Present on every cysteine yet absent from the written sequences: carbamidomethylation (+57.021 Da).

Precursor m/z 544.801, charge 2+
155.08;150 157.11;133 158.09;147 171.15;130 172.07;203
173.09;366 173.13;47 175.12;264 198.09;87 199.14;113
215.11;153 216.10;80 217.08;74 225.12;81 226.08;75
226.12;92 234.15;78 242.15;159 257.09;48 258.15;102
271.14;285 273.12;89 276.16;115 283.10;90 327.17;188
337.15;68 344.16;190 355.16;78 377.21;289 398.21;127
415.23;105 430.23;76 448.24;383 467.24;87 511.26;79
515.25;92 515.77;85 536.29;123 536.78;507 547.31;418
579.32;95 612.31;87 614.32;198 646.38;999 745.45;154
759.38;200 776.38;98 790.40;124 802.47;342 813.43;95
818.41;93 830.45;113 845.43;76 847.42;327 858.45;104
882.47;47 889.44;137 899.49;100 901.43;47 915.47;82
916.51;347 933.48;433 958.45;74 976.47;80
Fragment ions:
ion	m/z
b2-18	155.08
int(VV-28)	171.15
int(NG)	172.07
b2	173.09
int(TN-18)	198.09
int(VV)	199.14
int(TN)	216.10
y2-18	258.15
int(NGV)	271.14
int(TNG)	273.12
y2	276.16
b4	344.16
y3	377.21
y4-18	430.23
y4	448.24
precursor-17^2+	536.29
y5	547.31
y6	646.38
y7	745.45
y8	802.47
y9-17	899.49
y9	916.51
Sequence: ATNGVVVATEK
ID confidence: very high, 99%
Mods: none | Elemental formula: C46H81N13O17 | Calculated monoisotopic mass: 1087.5873 Da | Bonds covered: 8 of 10 | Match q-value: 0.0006 | Measured neutral mass: 1087.587 Da

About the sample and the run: Proteolysis: trypsin. Spectra were acquired on Q Exactive.